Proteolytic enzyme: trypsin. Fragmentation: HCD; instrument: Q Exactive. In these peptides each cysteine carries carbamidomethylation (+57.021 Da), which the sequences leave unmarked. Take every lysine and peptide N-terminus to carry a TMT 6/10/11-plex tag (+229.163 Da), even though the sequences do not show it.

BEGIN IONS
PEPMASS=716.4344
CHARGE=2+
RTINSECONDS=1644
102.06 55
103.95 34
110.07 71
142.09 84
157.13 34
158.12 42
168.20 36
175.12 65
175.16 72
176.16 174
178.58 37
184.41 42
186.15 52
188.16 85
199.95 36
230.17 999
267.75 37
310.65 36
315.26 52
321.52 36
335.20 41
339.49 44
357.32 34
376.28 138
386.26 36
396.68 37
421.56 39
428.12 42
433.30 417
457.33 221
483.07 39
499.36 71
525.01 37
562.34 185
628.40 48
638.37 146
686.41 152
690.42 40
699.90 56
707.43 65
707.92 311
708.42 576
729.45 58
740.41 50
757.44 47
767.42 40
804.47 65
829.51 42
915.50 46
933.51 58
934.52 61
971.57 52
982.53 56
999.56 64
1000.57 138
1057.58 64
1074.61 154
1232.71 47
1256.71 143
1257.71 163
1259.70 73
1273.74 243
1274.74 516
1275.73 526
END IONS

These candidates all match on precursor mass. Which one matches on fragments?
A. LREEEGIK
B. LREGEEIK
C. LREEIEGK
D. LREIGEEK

C, peptide LREEIEGK. Matched b and y ions by option: 6 for A, 5 for B, 9 for C and 5 for D.

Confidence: high
Annotation:
y1: 376.28
y2: 433.30
y3: 562.34
y5: 804.47
y6: 933.51
b2: 499.36
b3: 628.40
b4: 757.44
b6: 999.56
y6-18: 915.50
b4-17: 740.41
a1: 315.26
a4: 729.45
a6: 971.57
p-18^2: 707.43
p-17^2: 707.92
E immonium: 102.06
tag ion: 230.17
y6 isotope: 934.52